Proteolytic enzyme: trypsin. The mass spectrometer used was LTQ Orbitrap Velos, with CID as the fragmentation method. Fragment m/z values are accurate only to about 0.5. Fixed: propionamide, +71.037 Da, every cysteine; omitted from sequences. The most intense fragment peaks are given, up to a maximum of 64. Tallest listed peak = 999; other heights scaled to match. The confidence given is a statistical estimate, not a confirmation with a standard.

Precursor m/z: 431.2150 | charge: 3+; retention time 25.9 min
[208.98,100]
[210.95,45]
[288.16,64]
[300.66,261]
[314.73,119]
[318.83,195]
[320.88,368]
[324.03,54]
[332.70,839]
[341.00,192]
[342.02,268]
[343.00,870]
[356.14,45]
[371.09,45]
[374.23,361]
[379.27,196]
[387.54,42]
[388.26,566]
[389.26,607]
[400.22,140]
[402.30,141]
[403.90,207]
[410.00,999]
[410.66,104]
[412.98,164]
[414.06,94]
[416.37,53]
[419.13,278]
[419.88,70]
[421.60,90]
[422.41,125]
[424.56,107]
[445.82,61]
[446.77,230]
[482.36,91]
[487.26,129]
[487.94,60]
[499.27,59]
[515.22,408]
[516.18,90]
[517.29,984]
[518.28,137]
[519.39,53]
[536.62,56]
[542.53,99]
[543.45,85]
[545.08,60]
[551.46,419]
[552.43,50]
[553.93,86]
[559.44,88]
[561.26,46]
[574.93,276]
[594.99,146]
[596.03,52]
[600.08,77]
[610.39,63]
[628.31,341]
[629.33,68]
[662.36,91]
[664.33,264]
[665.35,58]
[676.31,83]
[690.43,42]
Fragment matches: 288.16 -> y(2) +LR; 402.30 -> y(3) +N; 517.29 -> y(4) +D; 664.33 -> y(5) +M[Oxidation]; 332.70 -> y(5)^2+; 389.26 -> y(6)^2+ +I; 446.77 -> y(7)^2+ +D; 553.93 -> y(9)^2+ +DV; 400.22 -> b(4); 515.22 -> b(5) +D; 628.31 -> b(6) +I; 314.73 -> b(6)^2+; 388.26 -> b(7)^2+ +M[Oxidation]; 445.82 -> b(8)^2+ +D; 559.44 -> b(10)^2+ +NL; 499.27 -> y(4)-H2O; 516.18 -> b(5) isotope; 518.28 -> y(4) isotope; 629.33 -> b(6) isotope; 665.35 -> y(5) isotope
Candidate: GKDVDIM[Oxidation]DNLR
Match probability: 99%
Modifications: oxidation on M7 | Formula: C52H90N16O20S | Calculated monoisotopic mass: 1290.6238 Da | Precursor error: -0.5 ppm | Intensity explained: 42% | Bonds covered: 8 of 10 | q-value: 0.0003